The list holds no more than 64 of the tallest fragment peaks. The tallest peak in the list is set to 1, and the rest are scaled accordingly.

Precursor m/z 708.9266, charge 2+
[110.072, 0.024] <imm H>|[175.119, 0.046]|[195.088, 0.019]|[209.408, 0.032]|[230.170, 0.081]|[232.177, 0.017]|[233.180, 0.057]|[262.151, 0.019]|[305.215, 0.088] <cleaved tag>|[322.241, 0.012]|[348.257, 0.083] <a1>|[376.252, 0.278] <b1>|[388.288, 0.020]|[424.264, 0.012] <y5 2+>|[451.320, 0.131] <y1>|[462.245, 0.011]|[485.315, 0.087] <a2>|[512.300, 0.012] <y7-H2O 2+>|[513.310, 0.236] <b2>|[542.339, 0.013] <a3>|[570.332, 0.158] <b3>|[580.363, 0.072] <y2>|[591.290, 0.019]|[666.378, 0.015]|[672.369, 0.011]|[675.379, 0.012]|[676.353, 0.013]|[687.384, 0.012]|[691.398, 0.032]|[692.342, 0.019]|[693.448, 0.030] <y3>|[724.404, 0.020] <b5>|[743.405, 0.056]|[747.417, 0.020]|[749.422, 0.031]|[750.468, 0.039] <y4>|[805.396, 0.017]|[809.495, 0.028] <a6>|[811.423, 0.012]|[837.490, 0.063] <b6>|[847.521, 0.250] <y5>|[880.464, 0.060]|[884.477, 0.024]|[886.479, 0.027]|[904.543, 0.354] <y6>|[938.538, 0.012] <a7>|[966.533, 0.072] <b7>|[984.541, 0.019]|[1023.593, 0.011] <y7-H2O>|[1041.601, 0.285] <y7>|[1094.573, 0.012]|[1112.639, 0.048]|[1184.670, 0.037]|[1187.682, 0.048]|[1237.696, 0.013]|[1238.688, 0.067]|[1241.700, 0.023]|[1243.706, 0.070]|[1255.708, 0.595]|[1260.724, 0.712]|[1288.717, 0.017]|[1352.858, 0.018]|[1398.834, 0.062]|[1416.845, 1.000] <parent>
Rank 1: [+304.2071]-AHGPGLEK[+304.2071] (0.99)
Modifications: a TMTpro tag on the N-terminus and a TMTpro tag on K8; Elemental formula: C51[13C]14H107N13[15N]4O17; Monoisotopic mass: 1415.8382 Da; Precursor error: +0.3 ppm; Matched intensity: 58%; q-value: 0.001; Source protein: Filamin-A isoform X1 (FLNA, A0A9F2N943); Location: 685-692; Protein's organism: Python bivittatus; Neutral mass: 1415.839 Da; Order not fixed by the main ion series: none

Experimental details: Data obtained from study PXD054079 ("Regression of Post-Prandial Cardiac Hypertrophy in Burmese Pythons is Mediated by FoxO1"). Sample origin: Python bivittatus. Experimental condition: material: heart ventricle tissue; mixed: pooled feeding timepoints (TMT multiplex). The proteins underwent trypsin digestion. Data acquired on Q Exactive HF-X. Note that fragments of known charge are reported as if singly charged.